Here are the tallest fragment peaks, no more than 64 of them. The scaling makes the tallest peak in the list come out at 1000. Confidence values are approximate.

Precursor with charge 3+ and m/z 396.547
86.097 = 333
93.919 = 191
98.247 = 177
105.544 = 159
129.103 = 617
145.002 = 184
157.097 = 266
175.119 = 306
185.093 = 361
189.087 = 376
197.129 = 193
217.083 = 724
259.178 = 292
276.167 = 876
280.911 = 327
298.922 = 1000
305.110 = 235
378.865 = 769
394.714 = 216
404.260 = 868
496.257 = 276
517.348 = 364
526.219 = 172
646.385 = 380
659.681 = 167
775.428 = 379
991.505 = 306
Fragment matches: y1 at 175.119; y2 at 276.167; y3 at 404.260; y4 at 517.348; y4++ at 259.178; y5 at 646.385; y6 at 775.428; y8 at 991.505; y8++ at 496.257; b2 at 197.129; internal-PS-CO at 157.097; internal-PS at 185.093; internal-SE-CO at 189.087; internal-SE at 217.083; imm. L/I at 86.097
Suggested sequence: VPSEEEIKTR (near certain)
Modifications: none
Formula: C50H86N14O19
Theoretical neutral mass: 1186.6194 Da
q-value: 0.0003
Observed mass: 1186.619 Da

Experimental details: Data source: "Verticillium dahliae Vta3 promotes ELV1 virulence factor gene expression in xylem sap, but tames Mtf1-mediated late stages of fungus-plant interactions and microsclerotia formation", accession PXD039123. The sample is from Verticillium dahliae JR2. Sample conditions: strain: JR2; material: mycelium; medium: potato dextrose medium; time: 5 days growth; extract: GFP-Trap pull-down eluate. The digesting enzyme was trypsin. Instrument used: Q Exactive HF. Fragment peaks have been charge-reduced to 1+ wherever their charge could be determined.